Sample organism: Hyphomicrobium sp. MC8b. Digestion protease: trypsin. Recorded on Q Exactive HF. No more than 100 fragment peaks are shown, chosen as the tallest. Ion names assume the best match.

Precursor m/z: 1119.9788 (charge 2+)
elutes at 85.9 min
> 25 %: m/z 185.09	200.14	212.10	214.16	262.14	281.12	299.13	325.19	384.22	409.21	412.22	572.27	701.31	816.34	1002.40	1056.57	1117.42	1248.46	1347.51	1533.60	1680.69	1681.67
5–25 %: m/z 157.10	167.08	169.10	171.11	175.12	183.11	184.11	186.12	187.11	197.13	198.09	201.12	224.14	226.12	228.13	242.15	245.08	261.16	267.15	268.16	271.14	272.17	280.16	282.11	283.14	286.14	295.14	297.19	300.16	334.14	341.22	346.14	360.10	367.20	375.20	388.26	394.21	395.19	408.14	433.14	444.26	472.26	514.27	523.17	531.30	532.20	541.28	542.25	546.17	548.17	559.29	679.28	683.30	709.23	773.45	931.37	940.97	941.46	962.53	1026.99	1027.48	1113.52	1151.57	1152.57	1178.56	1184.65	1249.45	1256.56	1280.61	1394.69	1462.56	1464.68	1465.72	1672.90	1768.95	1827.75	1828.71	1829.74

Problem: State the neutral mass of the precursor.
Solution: It comes to 2237.943 Da, via (m/z − 1.00728) × 2.

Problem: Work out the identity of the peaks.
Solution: y2 +DK at 262.14; y3 +F at 409.21; y4 +Y at 572.27; y5 +E at 701.31; y6 +D at 816.34; y7 +D at 931.37; y8 +A at 1002.40; y9 +D at 1117.42; y10 +M at 1248.46; y12 +DV at 1462.56; y13 +A at 1533.60; y14 +F at 1680.69; y15 +F at 1827.75; b2 +SP at 185.09; b3 +N at 299.13; b4 +I at 412.22; b5 +F at 559.29; y5-H2O at 683.30; b2-H2O at 167.08; b3-H2O at 281.12; b3-NH3 at 282.11; b4-H2O at 394.21; b4-NH3 at 395.19; b5-H2O at 541.28; b5-NH3 at 542.25; a2 at 157.10; a3 at 271.14; a4 at 384.22; int PN-CO at 184.11; int NI-CO at 200.14; int PN at 212.10; int NI at 228.13; int DE at 245.08; int IF at 261.16; int FF-CO at 267.15; int ADV at 286.14; int FF at 295.14; int PNI at 325.19; int FAD at 334.14; int DVM at 346.14; int DDE at 360.10; int NIF at 375.20; int DEY at 408.14; int MDAD at 433.14; int PNIF at 472.26; int DDEY at 523.17

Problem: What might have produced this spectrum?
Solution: SPNIFFADVMDADDEYFDK [confident, 99%]

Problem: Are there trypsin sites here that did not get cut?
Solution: Zero missed sites.